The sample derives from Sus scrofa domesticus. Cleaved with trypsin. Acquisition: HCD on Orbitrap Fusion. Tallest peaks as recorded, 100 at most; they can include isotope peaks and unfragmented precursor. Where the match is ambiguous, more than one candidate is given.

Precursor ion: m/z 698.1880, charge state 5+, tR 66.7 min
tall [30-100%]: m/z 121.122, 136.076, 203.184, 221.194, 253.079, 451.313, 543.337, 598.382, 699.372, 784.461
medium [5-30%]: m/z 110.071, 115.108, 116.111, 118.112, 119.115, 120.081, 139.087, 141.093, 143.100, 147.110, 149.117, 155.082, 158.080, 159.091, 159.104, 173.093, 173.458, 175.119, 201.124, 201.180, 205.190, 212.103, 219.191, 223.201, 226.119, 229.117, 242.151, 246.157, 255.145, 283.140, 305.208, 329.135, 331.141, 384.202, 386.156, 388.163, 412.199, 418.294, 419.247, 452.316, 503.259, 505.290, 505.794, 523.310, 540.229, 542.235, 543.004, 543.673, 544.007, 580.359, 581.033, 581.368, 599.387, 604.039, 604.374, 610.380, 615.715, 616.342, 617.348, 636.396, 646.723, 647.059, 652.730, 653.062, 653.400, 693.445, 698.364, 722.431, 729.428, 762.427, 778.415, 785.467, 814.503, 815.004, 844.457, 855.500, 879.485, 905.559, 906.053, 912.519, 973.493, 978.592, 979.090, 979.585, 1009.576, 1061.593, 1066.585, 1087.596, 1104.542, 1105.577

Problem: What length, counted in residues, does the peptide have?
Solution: Residue count: 22.

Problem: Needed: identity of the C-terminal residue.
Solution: The residue is arginine (R).

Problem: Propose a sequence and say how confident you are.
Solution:
- [+304.2054]-K[+304.2054]K[+304.2054]LETDISQIQGEMEDIIQEAR (0.99)

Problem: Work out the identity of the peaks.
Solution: y(1) (175.119); y(2) (246.157); y(4) (503.259); y(5) (616.342); y(6) (729.428); y(7) (844.457); y(8) (973.493); y(9) (1104.542); b(6)(2+) (814.503); b(6)(3+) (543.337); b(7)(3+) (581.033); b(9)(2+) (978.592); b(9)(3+) (652.730); b(8)-18(2+) (905.559); reporter ion (115.108); reporter ion (116.111); reporter ion (118.112); reporter ion (119.115); reporter ion (121.122); b(6)(3+) 13C (543.673); b(6)(3+) 13C2 (544.007); b(7)(3+) 13C (581.368); y(5) 13C (617.348); b(9)(3+) 13C (653.062); b(9)(3+) 13C2 (653.400); b(6)(2+) 13C (815.004); b(8)-18(2+) 13C (906.053); b(9)(2+) 13C (979.090); b(9)(2+) 13C2 (979.585)

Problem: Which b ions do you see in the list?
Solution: b6, b7 and b9.